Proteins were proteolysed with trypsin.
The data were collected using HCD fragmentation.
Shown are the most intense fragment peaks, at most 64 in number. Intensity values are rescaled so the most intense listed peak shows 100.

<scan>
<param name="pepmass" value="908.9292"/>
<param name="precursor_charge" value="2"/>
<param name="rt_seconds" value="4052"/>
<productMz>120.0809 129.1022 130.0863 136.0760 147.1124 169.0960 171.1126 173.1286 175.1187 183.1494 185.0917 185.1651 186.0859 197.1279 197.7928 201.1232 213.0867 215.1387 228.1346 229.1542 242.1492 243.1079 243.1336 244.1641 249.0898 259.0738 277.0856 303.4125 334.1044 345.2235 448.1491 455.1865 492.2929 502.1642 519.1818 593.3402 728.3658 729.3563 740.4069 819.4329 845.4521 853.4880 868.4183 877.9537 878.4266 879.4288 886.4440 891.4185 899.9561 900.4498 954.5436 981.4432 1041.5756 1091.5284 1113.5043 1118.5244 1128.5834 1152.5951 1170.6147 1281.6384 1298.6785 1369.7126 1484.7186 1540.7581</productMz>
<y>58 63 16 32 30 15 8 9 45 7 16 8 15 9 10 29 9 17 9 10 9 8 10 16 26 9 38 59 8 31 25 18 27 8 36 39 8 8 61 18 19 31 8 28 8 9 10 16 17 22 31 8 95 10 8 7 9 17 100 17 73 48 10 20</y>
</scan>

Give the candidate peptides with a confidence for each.
M(ox)EGNAQESTLFTFAVR, probability 0.99

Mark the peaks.
imm. F at 120.0809 | AV internal at 171.1126 | y1+ at 175.1187 | NA internal at 186.0859 | TL-H2O internal at 197.1279 | b2-CH4SO+ at 213.0867 | TL internal at 215.1387 | GNA internal at 243.1079 | a2+ at 249.0898 | b2-H2O+ at 259.0738 | b2+ at 277.0856 | b3+ at 334.1044 | y3+ at 345.2235 | b4+ at 448.1491 | b5-CH4SO+ at 455.1865 | y4+ at 492.2929 | b5-NH3+ at 502.1642 | b5+ at 519.1818 | y5+ at 593.3402 | y6+ at 740.4069 | y7+ at 853.4880 | y8+ at 954.5436 | y9+ at 1041.5756 | y10-H2O+ at 1152.5951 | y10+ at 1170.6147 | y11-NH3+ at 1281.6384 | y11+ at 1298.6785 | y12+ at 1369.7126 | y14+ at 1540.7581

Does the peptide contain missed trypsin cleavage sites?
There are none.

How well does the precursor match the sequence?
Calc. m/z 908.9304, error -1.3 ppm.

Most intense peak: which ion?
mz=1170.6147; ion=y10+; description=the last 10 residues (ESTLFTFAVR), charge 1+

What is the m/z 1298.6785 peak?
The ion at m/z 1298.6785 is y11+, corresponding to the last 11 residues (QESTLFTFAVR), charge 1+.